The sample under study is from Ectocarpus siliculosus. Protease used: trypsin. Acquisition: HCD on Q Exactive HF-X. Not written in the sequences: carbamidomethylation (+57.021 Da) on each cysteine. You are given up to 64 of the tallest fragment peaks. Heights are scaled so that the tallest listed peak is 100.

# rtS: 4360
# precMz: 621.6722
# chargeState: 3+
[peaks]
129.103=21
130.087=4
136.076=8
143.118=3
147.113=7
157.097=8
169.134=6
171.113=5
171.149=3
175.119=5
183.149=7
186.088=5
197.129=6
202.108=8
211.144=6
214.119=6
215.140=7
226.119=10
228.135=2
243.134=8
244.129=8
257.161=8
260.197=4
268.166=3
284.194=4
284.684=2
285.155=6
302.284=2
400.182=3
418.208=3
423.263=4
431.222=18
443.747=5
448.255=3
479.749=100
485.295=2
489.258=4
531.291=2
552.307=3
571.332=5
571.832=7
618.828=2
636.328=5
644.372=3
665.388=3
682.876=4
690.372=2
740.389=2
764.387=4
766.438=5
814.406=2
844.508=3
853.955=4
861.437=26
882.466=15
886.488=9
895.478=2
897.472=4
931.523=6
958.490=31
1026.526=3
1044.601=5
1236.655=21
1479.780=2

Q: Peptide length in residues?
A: It has 17 residues.

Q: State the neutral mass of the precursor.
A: It comes to 1861.995 Da, via (m/z − 1.00728) × 3.

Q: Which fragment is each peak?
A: y1 +K = 147.113, y2 +I = 260.197, y3 +Y = 423.263, y4 +E = 552.307, y5 +L = 665.388, y6 +T = 766.438, y7 +M = 897.472, y8 +E = 1026.526, y10 +PL = 1236.655, y10++ = 618.828, y11++ +K = 682.876, y12 +D = 1479.780, y12++ = 740.389, y15++ +GAV = 853.955, y16++ +G = 882.466, b2 +VG = 157.097, b3 +G = 214.119, b4 +A = 285.155, y1-NH3 = 130.087, a2 = 129.103, a4 = 257.161, internal GGA = 186.088, internal GAV = 228.135, immonium Y = 136.076

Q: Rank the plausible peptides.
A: VGGAVDKPLEMTLEYIK, near certain
Likely co-fragmented peptide: VPLSSILLGEGR (2+), giving y1 = 175.119, b2 = 197.129, y4 = 418.208, y5 = 531.291, y6 = 644.372, y9 = 931.523, y10 = 1044.601